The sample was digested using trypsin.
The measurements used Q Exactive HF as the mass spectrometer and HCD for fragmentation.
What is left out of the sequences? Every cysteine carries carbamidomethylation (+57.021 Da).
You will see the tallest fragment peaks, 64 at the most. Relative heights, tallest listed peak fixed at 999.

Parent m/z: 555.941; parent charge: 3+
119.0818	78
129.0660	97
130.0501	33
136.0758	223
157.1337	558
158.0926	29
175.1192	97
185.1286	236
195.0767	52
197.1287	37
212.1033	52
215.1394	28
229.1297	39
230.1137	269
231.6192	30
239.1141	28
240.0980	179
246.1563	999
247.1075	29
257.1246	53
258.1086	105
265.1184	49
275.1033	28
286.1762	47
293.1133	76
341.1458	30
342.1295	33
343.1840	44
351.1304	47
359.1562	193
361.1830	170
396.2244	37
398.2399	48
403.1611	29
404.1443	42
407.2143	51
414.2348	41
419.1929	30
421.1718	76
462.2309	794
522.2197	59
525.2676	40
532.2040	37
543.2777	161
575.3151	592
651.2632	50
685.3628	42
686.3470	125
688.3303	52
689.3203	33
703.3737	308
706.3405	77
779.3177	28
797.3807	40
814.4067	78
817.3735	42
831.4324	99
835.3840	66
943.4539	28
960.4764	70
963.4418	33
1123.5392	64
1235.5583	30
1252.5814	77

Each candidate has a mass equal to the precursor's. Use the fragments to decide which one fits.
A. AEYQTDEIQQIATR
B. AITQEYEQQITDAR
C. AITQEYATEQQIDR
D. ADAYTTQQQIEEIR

The answer is AITQEYEQQITDAR, option B.

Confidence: firm, 99%
Fragment ions:
y2: 246.1563
y4: 462.2309
y5: 575.3151
a2: 157.1337
y6: 703.3737
internal TQ: 230.1137
b2: 185.1286
imm Y: 136.0758
internal TQE: 359.1562
internal QE-H2O: 240.0980
y3: 361.1830
b5: 543.2777
y6-NH3: 686.3470
internal QE: 258.1086
y7: 831.4324
y1: 175.1192
y7-NH3: 814.4067
b6: 706.3405
y10: 1252.5814
internal QEY: 421.1718
internal EY: 293.1133
y8: 960.4764
b7: 835.3840
y9: 1123.5392
internal TQEY: 522.2197
internal QQ: 257.1246
internal TQ-H2O: 212.1033
b6-H2O: 688.3303
y7-H2O++: 407.2143
internal EY-CO: 265.1184
b3: 286.1762
y6-H2O++: 343.1840
y6-H2O: 685.3628
b7-H2O: 817.3735
b4: 414.2348
b5-H2O: 525.2676
y2-NH3: 229.1297
internal IT-H2O: 197.1287
b4-H2O: 396.2244
b6-NH3: 689.3203
b8: 963.4418
internal TQE-H2O: 341.1458
y4++: 231.6192
y10-NH3: 1235.5583
internal QEY-H2O: 403.1611
y1-NH3: 158.0926
internal IT: 215.1394
y8-NH3: 943.4539
internal EY-H2O: 275.1033